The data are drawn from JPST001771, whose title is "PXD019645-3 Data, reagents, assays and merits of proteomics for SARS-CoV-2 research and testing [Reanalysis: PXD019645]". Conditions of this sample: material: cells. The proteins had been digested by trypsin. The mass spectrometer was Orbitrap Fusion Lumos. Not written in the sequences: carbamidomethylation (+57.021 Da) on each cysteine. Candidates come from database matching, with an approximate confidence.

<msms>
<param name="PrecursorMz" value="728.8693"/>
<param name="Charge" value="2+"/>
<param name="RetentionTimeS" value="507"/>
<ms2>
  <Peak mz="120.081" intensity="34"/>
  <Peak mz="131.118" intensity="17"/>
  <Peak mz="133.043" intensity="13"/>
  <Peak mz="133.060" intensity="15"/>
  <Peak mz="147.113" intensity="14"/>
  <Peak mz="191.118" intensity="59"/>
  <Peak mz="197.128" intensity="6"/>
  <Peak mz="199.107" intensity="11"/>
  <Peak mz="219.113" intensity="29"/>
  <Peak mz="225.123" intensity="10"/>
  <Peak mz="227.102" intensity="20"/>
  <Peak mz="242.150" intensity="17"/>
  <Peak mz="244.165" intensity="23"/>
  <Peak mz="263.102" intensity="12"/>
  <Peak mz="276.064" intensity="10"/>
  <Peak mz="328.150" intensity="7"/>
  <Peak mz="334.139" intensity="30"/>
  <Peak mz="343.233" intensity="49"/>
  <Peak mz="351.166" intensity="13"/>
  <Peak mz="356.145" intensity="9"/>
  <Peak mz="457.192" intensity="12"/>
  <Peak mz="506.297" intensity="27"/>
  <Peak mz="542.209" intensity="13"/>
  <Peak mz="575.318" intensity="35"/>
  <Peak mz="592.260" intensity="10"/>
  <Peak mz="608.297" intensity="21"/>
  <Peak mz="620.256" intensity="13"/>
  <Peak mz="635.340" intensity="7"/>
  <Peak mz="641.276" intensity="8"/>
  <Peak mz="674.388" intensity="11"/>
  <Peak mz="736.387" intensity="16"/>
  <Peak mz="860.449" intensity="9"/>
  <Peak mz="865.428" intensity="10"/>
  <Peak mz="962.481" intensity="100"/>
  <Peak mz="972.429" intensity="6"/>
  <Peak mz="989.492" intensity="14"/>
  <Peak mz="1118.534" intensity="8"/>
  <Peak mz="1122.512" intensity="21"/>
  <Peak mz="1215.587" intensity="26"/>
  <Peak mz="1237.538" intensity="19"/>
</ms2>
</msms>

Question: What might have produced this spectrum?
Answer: LQPEEADVPAYPK, 0.99

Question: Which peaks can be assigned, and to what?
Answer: [(147.113, "y1"), (225.123, "b2-NH3"), (242.150, "b2"), (244.165, "y2"), (356.145, "int. PEE"), (542.209, "int. PEEAD"), (575.318, "y5"), (608.297, "y11 2+"), (641.276, "int. PEEADV"), (674.388, "y6"), (860.449, "y8"), (989.492, "y9"), (1118.534, "y10"), (1215.587, "y11")]

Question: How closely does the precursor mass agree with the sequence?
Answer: Expected m/z 728.8696; deviation -0.4 ppm.

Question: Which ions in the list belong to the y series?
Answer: y1, y2, y5, y6, y8, y9, y10 and y11.

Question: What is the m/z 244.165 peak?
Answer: The ion y2 accounts for m/z 244.165: the last 2 residues (PK), charge 1+.

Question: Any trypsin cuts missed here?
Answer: No site was missed.